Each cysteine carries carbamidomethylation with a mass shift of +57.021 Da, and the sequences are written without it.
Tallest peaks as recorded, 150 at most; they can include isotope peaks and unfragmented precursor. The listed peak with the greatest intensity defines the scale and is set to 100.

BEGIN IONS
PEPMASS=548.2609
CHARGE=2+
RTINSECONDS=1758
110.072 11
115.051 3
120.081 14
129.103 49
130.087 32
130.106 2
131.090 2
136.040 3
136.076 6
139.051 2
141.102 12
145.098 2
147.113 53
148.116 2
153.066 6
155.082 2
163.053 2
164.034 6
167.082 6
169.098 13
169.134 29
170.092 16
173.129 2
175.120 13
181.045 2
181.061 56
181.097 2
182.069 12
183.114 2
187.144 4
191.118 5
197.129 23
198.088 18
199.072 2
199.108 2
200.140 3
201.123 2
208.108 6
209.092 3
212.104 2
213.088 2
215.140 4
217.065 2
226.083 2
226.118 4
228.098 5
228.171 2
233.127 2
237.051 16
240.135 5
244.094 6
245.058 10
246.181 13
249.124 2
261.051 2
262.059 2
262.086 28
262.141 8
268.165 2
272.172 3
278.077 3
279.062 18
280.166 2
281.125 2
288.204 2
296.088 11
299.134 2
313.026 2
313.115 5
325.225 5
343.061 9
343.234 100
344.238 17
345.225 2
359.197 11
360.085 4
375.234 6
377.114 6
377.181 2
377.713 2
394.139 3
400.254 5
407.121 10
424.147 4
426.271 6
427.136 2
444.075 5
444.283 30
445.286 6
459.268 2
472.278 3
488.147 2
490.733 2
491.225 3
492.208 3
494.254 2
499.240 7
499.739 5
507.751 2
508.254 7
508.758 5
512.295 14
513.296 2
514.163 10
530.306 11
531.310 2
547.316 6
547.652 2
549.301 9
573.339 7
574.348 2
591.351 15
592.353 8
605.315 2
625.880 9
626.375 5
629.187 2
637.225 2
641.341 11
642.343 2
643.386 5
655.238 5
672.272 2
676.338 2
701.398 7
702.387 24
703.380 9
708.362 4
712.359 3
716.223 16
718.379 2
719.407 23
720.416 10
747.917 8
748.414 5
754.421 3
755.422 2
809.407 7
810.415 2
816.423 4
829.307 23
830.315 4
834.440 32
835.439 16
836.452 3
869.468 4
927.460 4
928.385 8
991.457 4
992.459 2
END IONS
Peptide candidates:
- NM[+15.9949]DQFTPVK (99%)
Precursor mass error: +0.5 ppm
Intensity explained: 45%
Protein match: F-actin-capping protein subunit alpha-1 (CAPZA1, P52907)
Residues: 58-66
Protein's organism: Homo sapiens
Interpreted peaks: 120.081 [imm. F] | 129.103 [y1-H2O] | 130.087 [y1-NH3] | 130.106 [y1-H2O iso1] | 131.090 [y1-NH3 iso1] | 147.113 [y1] | 148.116 [y1 iso1] | 198.088 [b2-CH4SO] | 228.171 [y2-H2O] | 245.058 [b2-NH3] | 246.181 [y2] | 262.086 [b2] | 313.115 [b3-CH4SO] | 325.225 [y3-H2O] | 343.234 [y3] | 344.238 [y3 iso1] | 360.085 [b3-NH3] | 377.114 [b3] | 377.181 [int(QFT)] | 426.271 [y4-H2O] | 444.283 [y4] | 445.286 [y4 iso1] | 488.147 [b4-NH3] | 492.208 [int(DQFT)] | 573.339 [y5-H2O] | 591.351 [y5] | 592.353 [y5 iso1] | 701.398 [y6-H2O] | 702.387 [y6-NH3] | 719.407 [y6] | 720.416 [y6 iso1] | 816.423 [y7-H2O] | 834.440 [y7] | 835.439 [y7 iso1]

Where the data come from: Organism of origin: Homo sapiens. Dissociation method: HCD.